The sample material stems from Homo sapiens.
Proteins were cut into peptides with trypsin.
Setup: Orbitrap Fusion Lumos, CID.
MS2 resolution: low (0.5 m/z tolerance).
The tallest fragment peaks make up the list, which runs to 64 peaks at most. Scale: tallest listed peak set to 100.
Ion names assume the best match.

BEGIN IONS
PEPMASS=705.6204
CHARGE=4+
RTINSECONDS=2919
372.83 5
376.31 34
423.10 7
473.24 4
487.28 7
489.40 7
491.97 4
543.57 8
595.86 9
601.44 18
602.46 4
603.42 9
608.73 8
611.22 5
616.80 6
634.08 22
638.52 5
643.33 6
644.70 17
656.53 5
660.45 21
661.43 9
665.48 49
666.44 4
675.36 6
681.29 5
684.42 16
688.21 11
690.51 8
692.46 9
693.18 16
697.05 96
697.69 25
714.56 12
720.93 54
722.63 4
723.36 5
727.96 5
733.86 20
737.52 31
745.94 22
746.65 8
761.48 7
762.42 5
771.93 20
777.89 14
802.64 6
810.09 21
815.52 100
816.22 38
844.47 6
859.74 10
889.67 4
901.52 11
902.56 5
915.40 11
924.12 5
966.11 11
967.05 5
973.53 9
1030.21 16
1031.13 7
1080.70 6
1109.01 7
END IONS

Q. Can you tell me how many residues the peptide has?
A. A total of 18 residues.

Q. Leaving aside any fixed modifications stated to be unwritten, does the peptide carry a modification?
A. Yes, it has a TMT 6/10/11-plex tag on the N-terminus, a TMT 6/10/11-plex tag on K11 and a TMT 6/10/11-plex tag on K18.

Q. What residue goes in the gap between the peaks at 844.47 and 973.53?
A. Gap of 129.06 observed, consistent with residue mass 129.04 for glutamate (E).

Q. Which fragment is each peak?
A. 376.31 y1 +K(+229.16); 489.40 y2 +L; 603.42 y3 +N; 660.45 y4 +G; 761.48 y5 +T; 889.67 y6 +Q; 745.94 y9(2+) +DK(+229.16)E; 802.64 y10(2+) +L; 859.74 y11(2+) +N; 924.12 y12(2+) +E; 601.44 b3 +(+229.16)-QNE; 844.47 b5 +NE; 973.53 b6 +E; 665.48 b9(2+) +ENL; 901.52 b11(2+) +DK(+229.16); 966.11 b12(2+) +E; 1030.21 b13(2+) +Q; 1080.70 b14(2+) +T; 1109.01 b15(2+) +G; 602.46 b3+i; 661.43 y4+i; 762.42 y5+i

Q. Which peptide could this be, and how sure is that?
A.
* (+229.16)-QNENEEENLDK(+229.16)EQTGNLK(+229.16), 99%

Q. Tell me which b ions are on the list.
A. b3, b5, b6, b9, b11, b12, b13, b14 and b15.

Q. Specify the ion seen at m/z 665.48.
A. That's b9(2+) at m/z 665.48, in other words the first 9 residues (QNENEEENL), charge 2+.

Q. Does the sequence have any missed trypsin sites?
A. After K11; 1 in total.

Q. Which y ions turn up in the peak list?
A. y1, y2, y3, y4, y5, y6, y9, y10, y11 and y12.